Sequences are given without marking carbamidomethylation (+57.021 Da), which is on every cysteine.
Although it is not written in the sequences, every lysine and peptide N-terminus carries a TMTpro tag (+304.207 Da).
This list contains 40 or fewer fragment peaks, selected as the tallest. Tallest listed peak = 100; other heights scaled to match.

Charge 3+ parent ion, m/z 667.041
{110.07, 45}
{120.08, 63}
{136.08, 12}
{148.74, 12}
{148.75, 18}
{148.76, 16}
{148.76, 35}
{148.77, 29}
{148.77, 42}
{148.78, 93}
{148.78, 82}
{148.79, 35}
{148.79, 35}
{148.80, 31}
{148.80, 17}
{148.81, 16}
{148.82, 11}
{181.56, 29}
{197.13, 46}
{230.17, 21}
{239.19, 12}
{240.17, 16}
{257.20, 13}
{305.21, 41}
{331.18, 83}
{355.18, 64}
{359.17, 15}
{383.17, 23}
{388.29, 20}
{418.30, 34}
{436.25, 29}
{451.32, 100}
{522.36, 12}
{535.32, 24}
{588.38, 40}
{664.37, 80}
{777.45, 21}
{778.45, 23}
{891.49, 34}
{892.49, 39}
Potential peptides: {"MVEINFLCVHK selected as M+1": 0.75}
Marked peaks:
imm. H 110.07
imm. F 120.08
whole tag 305.21
b1 436.25
y1 451.32
b2 535.32
y2 588.38
b3 664.37
b4 777.45
b4 isotope 778.45
b5 891.49
b5 isotope 892.49

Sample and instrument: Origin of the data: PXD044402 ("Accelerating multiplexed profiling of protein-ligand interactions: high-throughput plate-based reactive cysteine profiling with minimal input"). Source organism: Homo sapiens. Sample conditions: strain: HEK293T; material: cell lysate; extract: DBIA-labelled cysteine peptides, streptavidin enrichment. Digestion was done with trypsin. The measurements used Orbitrap Eclipse as the mass spectrometer and HCD for fragmentation.